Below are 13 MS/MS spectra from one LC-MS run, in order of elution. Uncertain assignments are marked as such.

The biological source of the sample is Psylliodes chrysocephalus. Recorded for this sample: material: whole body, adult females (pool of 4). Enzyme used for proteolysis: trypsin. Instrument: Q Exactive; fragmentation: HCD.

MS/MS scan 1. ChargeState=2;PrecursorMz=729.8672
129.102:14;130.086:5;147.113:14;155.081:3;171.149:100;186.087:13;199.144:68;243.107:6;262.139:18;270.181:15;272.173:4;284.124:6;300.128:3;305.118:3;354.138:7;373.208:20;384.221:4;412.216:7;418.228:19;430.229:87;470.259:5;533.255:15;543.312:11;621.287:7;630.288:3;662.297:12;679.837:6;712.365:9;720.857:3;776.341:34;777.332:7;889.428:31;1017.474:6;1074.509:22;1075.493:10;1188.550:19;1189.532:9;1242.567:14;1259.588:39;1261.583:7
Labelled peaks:
129.10  y1-H2O
130.09  y1-NH3
147.11  y1
171.15  a2
186.09  internal-AN
199.14  b2
243.11  internal-ANG
262.14  y2
270.18  b3
300.13  internal-NGQ
384.22  b4
418.23  y4
533.26  y5
621.29  y12-H2O^2
630.29  y12^2
662.30  y6
679.84  y13^2
720.86  prec-NH3^2
776.34  y7
889.43  y8
1017.47  y9
1074.51  y10
1188.55  y11
1242.57  y12-NH3
1259.59  y12
Proposed peptide: VVANGQLNEDGVDK with an M+1 precursor, probability 0.99
Modifications: none | Cleavages seen: 12 of 13 | Protein: Trans-1,2-dihydrobenzene-1,2-diol dehydrogenase (PSYICH_LOCUS4886, A0A9P0CIA7)

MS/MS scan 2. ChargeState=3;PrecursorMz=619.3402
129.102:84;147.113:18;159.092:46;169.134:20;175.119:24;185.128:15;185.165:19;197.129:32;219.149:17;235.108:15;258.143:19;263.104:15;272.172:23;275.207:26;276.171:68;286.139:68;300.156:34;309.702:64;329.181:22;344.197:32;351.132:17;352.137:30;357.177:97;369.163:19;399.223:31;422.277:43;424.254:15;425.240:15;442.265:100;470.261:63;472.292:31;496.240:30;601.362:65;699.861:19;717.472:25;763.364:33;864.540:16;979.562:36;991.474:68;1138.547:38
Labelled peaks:
129.10  y1-H2O
147.11  y1
275.21  y2
276.17  b2
309.70  y5^2
344.20  internal-FVP
422.28  y3
424.25  y7-NH3^2
472.29  internal-PVFK
496.24  b8^2
717.47  y6
763.36  b6
864.54  y7
979.56  y8
991.47  b8
1138.55  b9
Proposed peptide: FKQETEIDFVPVFKK with an M+1 precursor, probability 0.99
Modifications: none | Cleavages seen: 9 of 14 | Protein: Serpin domain-containing protein (PSYICH_LOCUS5996, A0A9P0CN97)

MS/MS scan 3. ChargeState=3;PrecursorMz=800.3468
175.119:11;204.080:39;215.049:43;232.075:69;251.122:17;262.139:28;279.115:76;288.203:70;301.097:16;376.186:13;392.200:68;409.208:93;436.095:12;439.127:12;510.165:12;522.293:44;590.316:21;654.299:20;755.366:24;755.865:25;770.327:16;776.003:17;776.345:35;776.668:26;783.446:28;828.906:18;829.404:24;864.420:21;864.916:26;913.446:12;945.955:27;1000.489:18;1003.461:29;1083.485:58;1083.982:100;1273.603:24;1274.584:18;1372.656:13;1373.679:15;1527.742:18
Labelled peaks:
204.08  a2
232.08  b2
436.10  internal-C(+57.02)C(+57.02)D
439.13  internal-C(+57.02)DY
510.17  internal-C(+57.02)DYA
590.32  y5
755.37  y12^2
755.87  y12^2 M+1
776.00  y18^3
828.91  y13^2
829.40  y13^2 M+1
864.42  y14^2
864.92  y14^2 M+1
913.45  y7
945.96  y15^2
1000.49  y8
1003.46  y16^2
1083.49  y17^2
1083.98  y17^2 M+1
1273.60  y10
1372.66  y11
Proposed peptide: AC(+57.02)C(+57.02)DYAFHVC(+57.02)LSHWSEQVK with an M+2 precursor, probability 0.99
Modifications: carbamidomethylation on C2, carbamidomethylation on C3 and carbamidomethylation on C10 | Cleavages seen: 12 of 18 | Protein: dihydropyrimidinase (PSYICH_LOCUS6754, A0A9P0CP27)

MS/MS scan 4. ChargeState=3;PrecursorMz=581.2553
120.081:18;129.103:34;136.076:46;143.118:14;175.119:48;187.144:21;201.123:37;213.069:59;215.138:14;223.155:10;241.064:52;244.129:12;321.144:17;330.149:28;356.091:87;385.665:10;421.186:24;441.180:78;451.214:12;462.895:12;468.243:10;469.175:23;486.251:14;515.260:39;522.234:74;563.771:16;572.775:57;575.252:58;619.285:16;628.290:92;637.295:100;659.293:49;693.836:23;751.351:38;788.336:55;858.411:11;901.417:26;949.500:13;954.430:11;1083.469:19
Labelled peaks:
175.12  y1
213.07  a2
241.06  b2
244.13  internal-DK
321.14  y5-H2O^2
330.15  y5^2
356.09  b3
385.67  y6-H2O^2
421.19  y3
441.18  a4
451.21  y7^2
462.90  y11^3
469.18  b4
515.26  y8^2
522.23  y4
563.77  y9-H2O^2
572.78  y9^2
575.25  prec-H2O^3
628.29  y10-H2O^2
637.30  y10^2
659.29  y5
693.84  y11^2
751.35  y12^2
788.34  y6
901.42  y7
954.43  b8
1083.47  b9
Proposed peptide: C(+39.99)PDIEDKIEHTMDR, probability 0.75; another sequence or form, probability 0.25

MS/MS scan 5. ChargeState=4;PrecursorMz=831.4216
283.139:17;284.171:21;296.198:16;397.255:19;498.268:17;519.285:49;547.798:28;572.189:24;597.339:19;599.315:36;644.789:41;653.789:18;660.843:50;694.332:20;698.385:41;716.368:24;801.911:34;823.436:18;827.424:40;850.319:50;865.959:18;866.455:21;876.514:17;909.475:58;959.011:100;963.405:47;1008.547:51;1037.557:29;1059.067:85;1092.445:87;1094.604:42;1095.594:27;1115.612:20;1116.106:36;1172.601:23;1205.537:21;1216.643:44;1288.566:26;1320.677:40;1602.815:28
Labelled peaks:
283.14  internal-PGQ
284.17  y2
397.26  y3
519.29  y9^2
547.80  y10^2
599.32  y5
660.84  y12^2
698.39  y6
716.37  y13-NH3^2
801.91  y15^2
827.42  y7
850.32  b7
865.96  y16^2
866.46  y16^2 M+1
909.48  y17^2
959.01  y18^2
963.41  b8
1008.55  y19^2
1037.56  y9
1059.07  y20^2
1092.45  b9
1115.61  y21^2
1116.11  y21^2 M+1
1205.54  b10
1288.57  b11-H2O
1320.68  y12
1602.82  y15
Proposed peptide: YGQDQEEIEITVVSKPGQPEGPLEVSDIHK with an M+1 precursor, probability 0.99
Modifications: none | Cleavages seen: 17 of 29 | Protein: non-specific serine/threonine protein kinase (PSYICH_LOCUS4557, A0A9P0CR31)

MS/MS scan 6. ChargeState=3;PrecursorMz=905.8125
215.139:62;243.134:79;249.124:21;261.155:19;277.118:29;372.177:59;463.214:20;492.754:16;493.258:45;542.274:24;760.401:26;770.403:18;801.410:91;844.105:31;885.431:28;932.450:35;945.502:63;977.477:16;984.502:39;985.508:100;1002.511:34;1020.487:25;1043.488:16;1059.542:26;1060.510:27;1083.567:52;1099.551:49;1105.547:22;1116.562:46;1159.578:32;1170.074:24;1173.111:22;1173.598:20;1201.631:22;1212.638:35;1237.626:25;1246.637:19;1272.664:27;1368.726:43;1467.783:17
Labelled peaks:
492.75  b9^2
493.26  y8^2
760.40  y6
770.40  b7
885.43  b8
984.50  b9
985.51  y8
1083.57  b10
1099.55  y9
1212.64  y10
1246.64  b11
1368.73  y12
1467.78  y13
Proposed peptide: LAKDENVDVVYVGVLNPQHYDVVK with an M+2 precursor, probability 0.90
Modifications: none | Cleavages seen: 10 of 23 | Protein: Trans-1,2-dihydrobenzene-1,2-diol dehydrogenase (PSYICH_LOCUS4886, A0A9P0CIA7)

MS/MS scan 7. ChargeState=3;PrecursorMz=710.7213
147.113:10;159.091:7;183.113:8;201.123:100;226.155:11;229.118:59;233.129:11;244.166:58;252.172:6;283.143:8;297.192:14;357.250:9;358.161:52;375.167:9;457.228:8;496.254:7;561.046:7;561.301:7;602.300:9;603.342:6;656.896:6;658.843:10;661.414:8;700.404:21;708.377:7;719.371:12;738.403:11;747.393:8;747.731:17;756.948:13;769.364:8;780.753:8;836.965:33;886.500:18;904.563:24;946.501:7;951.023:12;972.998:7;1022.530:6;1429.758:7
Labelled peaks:
147.11  y1
201.12  a2
226.16  y2-H2O
229.12  b2
244.17  y2
357.25  y3
358.16  b3
457.23  b4
656.90  y12^2
700.40  y13^2
756.95  y14^2
836.97  y15^2
886.50  y16^2
904.56  y8
951.02  y17^2
Proposed peptide: DLEVC(+57.02)LSGTHLPHTVLLPK with an M+1 precursor, probability 0.99
Modifications: carbamidomethylation on C5 | Cleavages seen: 10 of 18 | Protein: Citramalyl-CoA lyase, mitochondrial (PSYICH_LOCUS10455, A0A9P0D300)

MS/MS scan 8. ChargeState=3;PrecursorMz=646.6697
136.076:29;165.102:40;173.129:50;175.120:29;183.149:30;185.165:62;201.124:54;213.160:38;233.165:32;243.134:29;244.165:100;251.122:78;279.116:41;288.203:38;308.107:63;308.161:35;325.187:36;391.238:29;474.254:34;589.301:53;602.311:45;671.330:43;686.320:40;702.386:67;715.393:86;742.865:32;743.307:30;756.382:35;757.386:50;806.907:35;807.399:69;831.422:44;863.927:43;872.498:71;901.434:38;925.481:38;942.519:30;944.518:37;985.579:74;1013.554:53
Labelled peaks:
136.08  Y immonium
244.17  y2
308.16  b3-NH3
325.19  b3
391.24  y3
671.33  y11^2
756.38  y13^2
806.91  y14^2
925.48  y7
Proposed peptide: NPITGLGMDINEYKFPK with an M+1 precursor, probability 0.90
Modifications: none | Cleavages seen: 6 of 16 | Protein: Uncharacterized protein (PSYICH_LOCUS3910, A0A9P0CI90)

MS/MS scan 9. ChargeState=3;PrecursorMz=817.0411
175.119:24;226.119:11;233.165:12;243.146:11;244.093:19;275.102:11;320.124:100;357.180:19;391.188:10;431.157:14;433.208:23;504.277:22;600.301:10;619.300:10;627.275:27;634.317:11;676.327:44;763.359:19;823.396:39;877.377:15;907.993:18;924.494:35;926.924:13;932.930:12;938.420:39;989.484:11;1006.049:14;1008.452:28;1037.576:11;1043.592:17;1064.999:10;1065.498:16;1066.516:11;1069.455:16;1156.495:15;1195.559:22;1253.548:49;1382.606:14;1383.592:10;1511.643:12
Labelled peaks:
175.12  y1
243.15  internal-NK
320.12  b3
391.19  y3
431.16  internal-PSMD
433.21  b4
504.28  y4
619.30  y5
627.28  y11^2
676.33  y6
823.40  y7
877.38  y15^2
926.92  y16^2
938.42  y8
1008.45  y17^2
1065.00  y18^2
1065.50  y18^2 M+1
1066.52  b9
1069.46  y9
1156.50  y10
1195.56  b10
1253.55  y11
1382.61  y12
1511.64  y13
Proposed peptide: DGFIYVNKEEPSMDFGDITDR with an M+1 precursor, probability 0.99
Modifications: none | Cleavages seen: 16 of 20 | Protein: 4Fe-4S ferredoxin-type domain-containing protein (PSYICH_LOCUS15311, A0A9P0DAB7)

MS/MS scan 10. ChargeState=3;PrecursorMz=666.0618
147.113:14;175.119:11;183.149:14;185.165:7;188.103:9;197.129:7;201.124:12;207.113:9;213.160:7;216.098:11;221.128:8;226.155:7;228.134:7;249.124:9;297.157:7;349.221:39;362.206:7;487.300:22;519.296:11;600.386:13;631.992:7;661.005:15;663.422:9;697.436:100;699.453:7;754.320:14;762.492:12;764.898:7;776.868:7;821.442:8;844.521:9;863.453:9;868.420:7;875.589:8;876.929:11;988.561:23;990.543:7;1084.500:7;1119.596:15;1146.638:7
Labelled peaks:
175.12  y1
185.17  internal-VL-CO
197.13  b2
213.16  internal-VL
226.16  internal-PK
228.13  internal-QV
349.22  y6^2
487.30  y4
600.39  y5
663.42  b6
697.44  y6
762.49  b7
988.56  y9
1119.60  y10
Proposed peptide: VPKPLQVLMGSFPIAQLR with an M+2 precursor, probability 0.99
Modifications: none | Cleavages seen: 9 of 17 | Protein: Guanine nucleotide-binding protein-like 1 (PSYICH_LOCUS3192, A0A9P0CLZ7)

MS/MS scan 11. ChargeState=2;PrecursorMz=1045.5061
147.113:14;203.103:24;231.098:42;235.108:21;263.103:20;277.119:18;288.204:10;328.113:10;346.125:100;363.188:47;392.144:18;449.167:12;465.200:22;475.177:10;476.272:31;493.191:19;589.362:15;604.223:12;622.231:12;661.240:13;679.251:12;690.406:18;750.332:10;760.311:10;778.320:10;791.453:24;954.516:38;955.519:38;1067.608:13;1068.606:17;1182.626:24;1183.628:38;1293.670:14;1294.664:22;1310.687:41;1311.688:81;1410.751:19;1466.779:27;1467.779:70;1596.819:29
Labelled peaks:
147.11  y1
203.10  a2
231.10  b2
235.11  internal-DF-CO
263.10  internal-DF
277.12  internal-FE
328.11  b3-H2O
346.13  b3
363.19  y3
392.14  internal-EDF
449.17  internal-DFEG
465.20  a4
475.18  b4-H2O
476.27  y4
493.19  b4
589.36  y5
604.22  b5-H2O
622.23  b5
661.24  b6-H2O
679.25  b6
690.41  y6
750.33  a7
760.31  b7-H2O
778.32  b7
791.45  y7
954.52  y8
955.52  y8 M+1
1067.61  y9
1068.61  y9 M+1
1182.63  y10
1183.63  y10 M+1
1293.67  y11-NH3
1294.66  y11-NH3 M+1
1310.69  y11
1311.69  y11 M+1
1466.78  y13
1467.78  y13 M+1
Proposed peptide: TEDFEGVQDIYTTLLSEK with an M+2 precursor, probability 0.98
Modifications: none | Cleavages seen: 15 of 17 | Protein: Acid phosphatase (PSYICH_LOCUS10481, A0A9P0D4T7)

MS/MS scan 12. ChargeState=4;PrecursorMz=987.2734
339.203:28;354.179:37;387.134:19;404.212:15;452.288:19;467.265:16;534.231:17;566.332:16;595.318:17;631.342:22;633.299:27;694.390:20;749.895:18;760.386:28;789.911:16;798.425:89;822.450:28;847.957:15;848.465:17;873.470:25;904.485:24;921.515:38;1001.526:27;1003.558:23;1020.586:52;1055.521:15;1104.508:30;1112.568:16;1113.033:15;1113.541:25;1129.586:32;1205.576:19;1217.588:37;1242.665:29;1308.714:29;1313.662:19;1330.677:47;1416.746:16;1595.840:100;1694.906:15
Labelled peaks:
339.20  internal-IPQ
354.18  internal-PQQ
404.21  y3
452.29  internal-QIIP
467.27  internal-PQQL
534.23  b5
595.32  internal-PQQLQ
631.34  y5
633.30  b6
749.90  y12^2
760.39  y6
789.91  y13-NH3^2
798.43  y13^2
847.96  y14^2
848.47  y14^2 M+1
873.47  y7
1001.53  y8
1104.51  b10
1112.57  y9-NH3
1129.59  y9
1217.59  b11
1242.67  y10
1308.71  y22^2
1330.68  b12
1595.84  y13
1694.91  y14
Proposed peptide: GQQGYVSQQQIIPQILN(+0.98)QQVVPQQLQQLENLEQK, probability 0.45; GQQGYVSQQQIIPQILNQ(+0.98)QVVPQQLQQLENLEQK, probability 0.10; GQQGYVSQQQIIPQ(+0.98)ILNQQVVPQQLQQLENLEQK, probability 0.10; GQQGYVSQQQIIPQILNQQVVPQQLQQLENLEQK with an M+1 precursor, probability 0.10; another sequence or form, probability 0.25

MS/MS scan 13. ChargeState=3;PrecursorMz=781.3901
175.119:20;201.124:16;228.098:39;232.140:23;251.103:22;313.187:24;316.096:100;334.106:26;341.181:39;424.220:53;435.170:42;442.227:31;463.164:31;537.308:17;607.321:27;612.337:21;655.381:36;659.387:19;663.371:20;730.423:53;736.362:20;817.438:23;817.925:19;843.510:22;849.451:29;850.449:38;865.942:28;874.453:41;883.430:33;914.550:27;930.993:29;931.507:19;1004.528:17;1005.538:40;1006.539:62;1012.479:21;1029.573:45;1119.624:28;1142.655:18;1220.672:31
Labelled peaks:
175.12  y1
316.10  b3-H2O
334.11  b3
463.16  b4-H2O
659.39  y5
730.42  y6
817.44  y14^2
843.51  y7
865.94  y15-NH3^2
874.45  y15^2
914.55  y8
930.99  y16^2
1004.53  y17^2
1029.57  y9
1142.66  y10
Proposed peptide: EGM(+15.99)FLNTQDFLDAIADQLKR with an M+1 precursor, probability 0.99
Modifications: oxidation on M3 | Cleavages seen: 11 of 19 | Protein: Isocitrate dehydrogenase [NADP] (PSYICH_LOCUS5210, A0A9P0CM69)